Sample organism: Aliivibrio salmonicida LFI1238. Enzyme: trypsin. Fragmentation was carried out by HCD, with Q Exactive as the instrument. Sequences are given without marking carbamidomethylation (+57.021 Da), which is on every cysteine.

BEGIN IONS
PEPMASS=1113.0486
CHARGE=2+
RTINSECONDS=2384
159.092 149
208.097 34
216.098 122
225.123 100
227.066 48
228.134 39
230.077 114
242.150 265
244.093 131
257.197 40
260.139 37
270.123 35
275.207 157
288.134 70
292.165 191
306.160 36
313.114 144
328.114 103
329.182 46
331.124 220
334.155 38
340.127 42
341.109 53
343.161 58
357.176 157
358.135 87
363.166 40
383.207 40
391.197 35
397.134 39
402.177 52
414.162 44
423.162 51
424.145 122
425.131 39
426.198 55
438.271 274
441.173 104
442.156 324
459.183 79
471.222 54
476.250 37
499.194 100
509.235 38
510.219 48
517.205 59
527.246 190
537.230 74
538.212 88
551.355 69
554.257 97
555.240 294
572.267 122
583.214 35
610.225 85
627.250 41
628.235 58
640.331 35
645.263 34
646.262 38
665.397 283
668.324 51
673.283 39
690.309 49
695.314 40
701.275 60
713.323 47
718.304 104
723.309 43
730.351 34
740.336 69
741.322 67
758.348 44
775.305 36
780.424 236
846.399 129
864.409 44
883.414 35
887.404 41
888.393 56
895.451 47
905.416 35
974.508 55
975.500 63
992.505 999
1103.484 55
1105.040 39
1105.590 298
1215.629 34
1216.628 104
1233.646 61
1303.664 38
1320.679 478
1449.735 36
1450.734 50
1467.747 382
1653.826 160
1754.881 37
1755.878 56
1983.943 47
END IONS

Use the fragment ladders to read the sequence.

The precursor at m/z 1113.0486 with charge 2+ has a neutral mass of 2224.083 Da.

Stepping through the y ions from the C-terminus, beginning from water plus a proton (19.018):
y2 275.207: +256.189 = a gap consistent with K + K
y3 438.271: +163.064 = Y
y4 551.355: +113.084 = L/I
y5 665.397: +114.042 = N
y6 780.424: +115.027 = D
y7 895.451: +115.027 = D
y8 992.505: +97.054 = P
y9 1105.590: +113.085 = L/I
y10 1233.646: +128.056 = Q
y11 1320.679: +87.033 = S
y12 1467.747: +147.068 = F
y13 1653.826: +186.079 = W
y14 1754.881: +101.055 = T
y16 1983.943: +229.062 = a gap that may be D + N (this step gives no order)
From the end of the y ladder to the whole peptide (MH+): 241.15 = a gap that may be L/I + Q (this step gives no order)

b series, N-terminal residue first, counted from a proton (1.007):
b2 242.150: +241.143 = a gap that may be L/I + Q (this step gives no order)
b3 357.176: +115.026 = D
b4 471.222: +114.046 = N
b5 572.267: +101.045 = T
b6 758.348: +186.081 = W
b7 905.416: +147.068 = F

Combined: (241.143 Da)DNTWFSQLPDDNLY(256.189 Da). These steps give only the mass of each gap. I and L are not distinguished.

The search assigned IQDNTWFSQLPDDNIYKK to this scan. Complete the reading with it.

- IQ: calculated 241.143, observed 241.143
- KK: calculated 256.190, observed 256.189
Total: 2224.080 Da calculated, 2224.083 Da from the precursor.

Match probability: 0.99
Peak labels:
992.505 → y8
1320.679 → y11
1467.747 → y12
442.156 → int. PDDN
1105.590 → y9
555.240 → b5-NH3
665.397 → y5
438.271 → y3
242.150 → b2
780.424 → y6
331.124 → int. DNT
292.165 → int. YK
1653.826 → y13
275.207 → y2
357.176 → b3
159.092 → imm(W)
313.114 → int. DNT-H2O
244.093 → int. QD
572.267 → b5
216.098 → int. NT
230.077 → int. DN
1216.628 → y10-NH3
718.304 → int. PDDNIY
328.114 → int. PDD
225.123 → b2-NH3
554.257 → b5-H2O
358.135 → int. QDN
459.183 → int. QDNT
288.134 → int. TW
551.355 → y4
740.336 → b6-H2O
741.322 → b6-NH3
1233.646 → y10
517.205 → int. DNTW
343.161 → int. DNI
888.393 → b7-NH3
1755.878 → y14 iso1
1103.484 → b9-NH3
471.222 → b4
402.177 → int. NTW
1450.734 → y12-H2O iso1
1983.943 → y16
895.451 → y7
329.182 → a3
758.348 → b6
887.404 → b7-H2O
363.166 → int. FSQ
257.197 → y2-H2O
228.134 → int. NI
334.155 → int. WF
476.250 → int. FSQL
1754.881 → y14
260.139 → int. TW-CO
306.160 → int. WF-CO
1449.735 → y12-H2O
270.123 → int. TW-H2O
391.197 → int. NIY
905.416 → b7
730.351 → a6
1215.629 → y10-H2O